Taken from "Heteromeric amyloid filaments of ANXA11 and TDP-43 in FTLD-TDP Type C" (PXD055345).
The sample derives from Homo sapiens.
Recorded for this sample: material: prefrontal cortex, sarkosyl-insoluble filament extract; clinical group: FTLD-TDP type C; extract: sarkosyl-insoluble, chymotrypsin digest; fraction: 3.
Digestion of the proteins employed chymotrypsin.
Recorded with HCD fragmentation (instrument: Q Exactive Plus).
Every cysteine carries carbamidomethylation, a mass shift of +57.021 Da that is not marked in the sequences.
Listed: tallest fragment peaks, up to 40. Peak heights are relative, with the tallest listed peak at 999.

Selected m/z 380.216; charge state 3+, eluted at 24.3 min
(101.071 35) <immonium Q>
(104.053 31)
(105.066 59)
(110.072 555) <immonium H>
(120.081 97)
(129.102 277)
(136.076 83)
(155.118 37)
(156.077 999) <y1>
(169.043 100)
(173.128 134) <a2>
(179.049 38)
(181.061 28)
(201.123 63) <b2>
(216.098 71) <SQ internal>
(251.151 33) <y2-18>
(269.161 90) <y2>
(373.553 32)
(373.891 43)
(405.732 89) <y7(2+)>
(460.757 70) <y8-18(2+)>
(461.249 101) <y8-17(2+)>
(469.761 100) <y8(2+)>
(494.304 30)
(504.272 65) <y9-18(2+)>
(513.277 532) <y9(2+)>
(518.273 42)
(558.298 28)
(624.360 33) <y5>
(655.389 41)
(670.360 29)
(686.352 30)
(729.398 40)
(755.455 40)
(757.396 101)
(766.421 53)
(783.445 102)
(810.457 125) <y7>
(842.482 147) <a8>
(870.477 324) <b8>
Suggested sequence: LSQSVRQALH
ID confidence: confident
PTMs: none | Formula: C48H83N17O15 | Monoisotopic mass: 1137.6255 Da | Share of listed intensity explained: 72% | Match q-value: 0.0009 | From protein: Delta-1-pyrroline-5-carboxylate synthase (ALDH18A1, P54886) | Location: 133-142 | Organism: Homo sapiens | Termini: one end was not made by the enzyme